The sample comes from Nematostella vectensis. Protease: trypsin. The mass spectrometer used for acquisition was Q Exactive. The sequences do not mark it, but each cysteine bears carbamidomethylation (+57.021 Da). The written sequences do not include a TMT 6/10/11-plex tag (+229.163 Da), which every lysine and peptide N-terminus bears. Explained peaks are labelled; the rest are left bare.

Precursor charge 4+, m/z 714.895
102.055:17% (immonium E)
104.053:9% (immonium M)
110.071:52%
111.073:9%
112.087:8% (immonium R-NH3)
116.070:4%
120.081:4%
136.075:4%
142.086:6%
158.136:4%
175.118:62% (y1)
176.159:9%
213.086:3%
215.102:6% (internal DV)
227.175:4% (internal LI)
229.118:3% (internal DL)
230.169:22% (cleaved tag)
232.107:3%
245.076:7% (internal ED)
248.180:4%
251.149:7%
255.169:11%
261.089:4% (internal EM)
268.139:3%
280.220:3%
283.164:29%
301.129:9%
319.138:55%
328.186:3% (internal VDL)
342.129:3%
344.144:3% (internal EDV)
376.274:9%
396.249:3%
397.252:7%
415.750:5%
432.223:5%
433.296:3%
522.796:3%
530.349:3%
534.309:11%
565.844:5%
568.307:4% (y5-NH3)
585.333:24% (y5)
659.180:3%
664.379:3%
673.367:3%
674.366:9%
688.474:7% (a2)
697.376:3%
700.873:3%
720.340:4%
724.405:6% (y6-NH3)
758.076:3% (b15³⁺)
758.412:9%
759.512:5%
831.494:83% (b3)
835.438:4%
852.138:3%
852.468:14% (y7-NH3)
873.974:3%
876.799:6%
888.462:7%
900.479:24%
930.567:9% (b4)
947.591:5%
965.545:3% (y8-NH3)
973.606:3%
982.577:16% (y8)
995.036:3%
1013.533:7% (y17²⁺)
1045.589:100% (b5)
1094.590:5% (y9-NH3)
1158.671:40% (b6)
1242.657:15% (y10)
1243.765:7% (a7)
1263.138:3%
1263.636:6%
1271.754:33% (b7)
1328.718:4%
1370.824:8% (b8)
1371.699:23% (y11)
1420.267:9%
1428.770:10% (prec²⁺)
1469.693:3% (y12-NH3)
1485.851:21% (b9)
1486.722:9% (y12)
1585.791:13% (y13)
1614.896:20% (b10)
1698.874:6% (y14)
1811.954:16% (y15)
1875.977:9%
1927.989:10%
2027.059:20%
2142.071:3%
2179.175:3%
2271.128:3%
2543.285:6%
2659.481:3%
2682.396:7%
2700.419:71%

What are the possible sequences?
KEDVDLIVDEMEIQRPLAER
Est. probability: 0.99

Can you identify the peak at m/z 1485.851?
It is b9 at m/z 1485.851: the first 9 residues (KEDVDLIVD), charge 1+.

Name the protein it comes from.
Nascent polypeptide-associated complex subunit alpha-like UBA domain-containing protein (NEMVEDRAFT_v1g89885, A7RQK2), residues 70 to 89.

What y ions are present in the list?
y1, y5, y8, y10, y11, y12, y13, y14, y15 and y17.

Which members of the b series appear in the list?
b3, b4, b5, b6, b7, b8, b9, b10 and b15.